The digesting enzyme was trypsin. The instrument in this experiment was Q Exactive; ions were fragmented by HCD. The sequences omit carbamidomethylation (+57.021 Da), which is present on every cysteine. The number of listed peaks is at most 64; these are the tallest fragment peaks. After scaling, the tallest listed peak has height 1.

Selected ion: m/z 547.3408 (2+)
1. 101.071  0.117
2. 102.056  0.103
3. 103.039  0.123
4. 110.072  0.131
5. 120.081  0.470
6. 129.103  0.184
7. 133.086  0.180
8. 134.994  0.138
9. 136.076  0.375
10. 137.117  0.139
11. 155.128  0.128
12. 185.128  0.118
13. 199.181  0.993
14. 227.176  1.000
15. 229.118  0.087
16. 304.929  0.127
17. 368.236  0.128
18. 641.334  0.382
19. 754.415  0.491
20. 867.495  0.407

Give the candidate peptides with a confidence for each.
#1 ILIIGESGVGK[Label:13C(6)15N(2)]: very strong, 99%

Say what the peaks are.
b2 = 227.176; a2 = 199.181; y8 = 754.415; y9 = 867.495; y7 = 641.334; y1-H2O = 137.117; y1 = 155.128; y4 = 368.236; Imm-E = 102.056

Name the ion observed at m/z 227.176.
Ion: b2. m/z: 227.176. Corresponds to the first 2 residues (IL), charge 1+.

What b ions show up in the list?
b2.